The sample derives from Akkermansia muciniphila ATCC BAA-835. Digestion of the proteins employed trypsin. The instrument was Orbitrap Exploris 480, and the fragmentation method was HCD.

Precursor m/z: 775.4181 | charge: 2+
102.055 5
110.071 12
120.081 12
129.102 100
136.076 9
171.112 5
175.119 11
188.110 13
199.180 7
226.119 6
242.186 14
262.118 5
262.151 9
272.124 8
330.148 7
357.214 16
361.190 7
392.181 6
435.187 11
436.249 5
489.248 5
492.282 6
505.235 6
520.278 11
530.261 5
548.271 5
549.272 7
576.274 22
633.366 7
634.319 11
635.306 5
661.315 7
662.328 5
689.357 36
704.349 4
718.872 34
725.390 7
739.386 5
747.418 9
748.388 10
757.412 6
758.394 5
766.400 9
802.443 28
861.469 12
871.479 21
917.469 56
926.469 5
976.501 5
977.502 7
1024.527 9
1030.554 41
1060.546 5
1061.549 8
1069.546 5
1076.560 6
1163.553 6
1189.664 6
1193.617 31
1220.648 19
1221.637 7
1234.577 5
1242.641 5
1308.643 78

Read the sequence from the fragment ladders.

The precursor, m/z 775.4181 with charge state 2+, has neutral mass 1548.822 Da.

Beginning at water plus a proton (19.018), read the y ions from the C-terminus:
y1 175.119: +156.101 = R
y2 262.151: +87.032 = S
y4 505.235: +243.084 = possibly D + Q, or E + N, or G + W
y5 576.274: +71.039 = A
y6 689.357: +113.083 = L/I
y7 802.443: +113.086 = L/I
y8 917.469: +115.026 = D
y9 1030.554: +113.085 = L/I
y10 1193.617: +163.063 = Y
y11 1308.643: +115.026 = D
Intact peptide (MH+) less the final y ion: 241.19 = possibly K + L/I

b ladder (N-terminus first), start = proton (1.007):
b2 242.186: +241.179 = possibly K + L/I
b3 357.214: +115.028 = D
b4 520.278: +163.064 = Y
b5 633.366: +113.088 = L/I
b6 748.388: +115.022 = D
b7 861.469: +113.081 = L/I

Combined: <241.179>DYLDLLA<243.084>SR. These steps give only the mass of each gap. Each L may be isoleucine.

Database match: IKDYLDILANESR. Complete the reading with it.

- IK: calculated 241.179, observed 241.179
- NE: calculated 243.086, observed 243.084
The whole peptide comes to 1548.815 Da, against 1548.822 measured.

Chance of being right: 99%
Interpreted peaks:
102.055	Imm-E
136.076	Imm-Y
175.119	y1
242.186	b2
262.151	y2
357.214	b3
392.181	int(DYL)
492.282	a4
505.235	y4
520.278	b4
576.274	y5
633.366	b5
689.357	y6
718.872	y12++
748.388	b6
802.443	y7
861.469	b7
917.469	y8
1030.554	y9
1193.617	y10
1308.643	y11